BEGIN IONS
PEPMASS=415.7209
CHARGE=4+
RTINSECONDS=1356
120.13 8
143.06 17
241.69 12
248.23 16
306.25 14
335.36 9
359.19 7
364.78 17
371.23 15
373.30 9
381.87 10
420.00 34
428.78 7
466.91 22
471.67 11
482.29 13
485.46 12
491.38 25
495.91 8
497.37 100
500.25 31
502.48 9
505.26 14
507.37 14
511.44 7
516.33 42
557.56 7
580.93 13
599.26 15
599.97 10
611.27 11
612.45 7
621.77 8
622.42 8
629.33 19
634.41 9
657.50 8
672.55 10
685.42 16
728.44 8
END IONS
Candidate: GLETKFKQVEESHK
Match confidence: almost certain
Chemical formula: C73H118N20O24
Calculated mass: 1658.8628 Da
Cleavages seen: 6 of 13
Order not fixed by the main ion series: G1-L2, E3-K7, S12-K14
Marked peaks:
  120.13 imm. F
  143.06 a2+ or y2++
  364.78 y6++
  371.23 y3+
  428.78 y7++
  466.91 b8++
  482.29 y4-H2O+
  497.37 y12+++
  500.25 y4+
  507.37 b9-H2O++
  511.44 b5-H2O+
  516.33 b9++
  580.93 b10++
  611.27 y5-H2O+
  629.33 y5+
  728.44 y6+

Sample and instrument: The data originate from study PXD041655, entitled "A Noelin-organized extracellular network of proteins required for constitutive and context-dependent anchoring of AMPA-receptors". Species listed for the study: Mus musculus and Rattus norvegicus. Sample details: method: Orbitrap Elite, nanoLC-MS/MS, CID top-10, positive; genotype: wild type; treatment: affinity purification with anti-His-tag antibody. Proteolysis was carried out with trypsin. How were the ions fragmented? By CID. Fragments were measured at unit resolution, so match them within 0.5 m/z.